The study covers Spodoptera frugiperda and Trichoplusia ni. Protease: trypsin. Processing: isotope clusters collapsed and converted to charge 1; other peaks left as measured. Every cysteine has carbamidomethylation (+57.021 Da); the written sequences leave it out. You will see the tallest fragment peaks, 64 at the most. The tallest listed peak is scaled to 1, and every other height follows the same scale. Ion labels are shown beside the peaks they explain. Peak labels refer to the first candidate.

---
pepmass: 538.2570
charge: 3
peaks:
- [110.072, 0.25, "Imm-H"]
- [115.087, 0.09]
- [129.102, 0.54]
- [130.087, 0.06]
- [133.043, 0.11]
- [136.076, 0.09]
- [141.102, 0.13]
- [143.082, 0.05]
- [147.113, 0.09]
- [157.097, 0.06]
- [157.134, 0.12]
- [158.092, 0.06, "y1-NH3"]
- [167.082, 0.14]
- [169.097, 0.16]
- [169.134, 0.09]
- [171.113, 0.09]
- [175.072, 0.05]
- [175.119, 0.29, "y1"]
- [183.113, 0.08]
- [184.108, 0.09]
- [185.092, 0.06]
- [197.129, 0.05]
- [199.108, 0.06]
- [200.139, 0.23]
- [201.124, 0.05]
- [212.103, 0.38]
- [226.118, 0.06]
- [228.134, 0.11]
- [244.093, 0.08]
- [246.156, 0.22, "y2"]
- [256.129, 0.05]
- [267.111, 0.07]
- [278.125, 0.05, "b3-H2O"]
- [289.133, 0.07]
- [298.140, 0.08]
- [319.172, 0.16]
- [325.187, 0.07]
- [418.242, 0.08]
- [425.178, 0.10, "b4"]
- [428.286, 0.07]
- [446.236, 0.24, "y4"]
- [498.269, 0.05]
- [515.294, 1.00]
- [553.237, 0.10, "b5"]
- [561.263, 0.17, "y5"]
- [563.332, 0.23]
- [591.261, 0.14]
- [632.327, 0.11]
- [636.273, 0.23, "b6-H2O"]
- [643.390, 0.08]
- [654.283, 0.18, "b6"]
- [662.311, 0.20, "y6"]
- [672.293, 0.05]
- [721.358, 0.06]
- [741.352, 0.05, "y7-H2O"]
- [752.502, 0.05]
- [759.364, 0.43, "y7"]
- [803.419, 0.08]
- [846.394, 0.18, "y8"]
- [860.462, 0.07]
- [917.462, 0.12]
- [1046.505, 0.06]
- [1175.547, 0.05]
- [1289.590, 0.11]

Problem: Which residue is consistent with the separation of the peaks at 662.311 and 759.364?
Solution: The residue matching the gap of 97.053 is proline (P), residue mass 97.053.

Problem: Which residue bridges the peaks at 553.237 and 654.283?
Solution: Measured gap 101.046 versus residue mass 101.048: a match to threonine (T).

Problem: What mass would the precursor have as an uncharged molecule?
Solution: Neutral mass: 1611.749 Da; formula: (m/z − 1.00728) × 3.

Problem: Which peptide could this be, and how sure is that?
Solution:
1. SAHEQTISPTDAEAR | near certain, 99%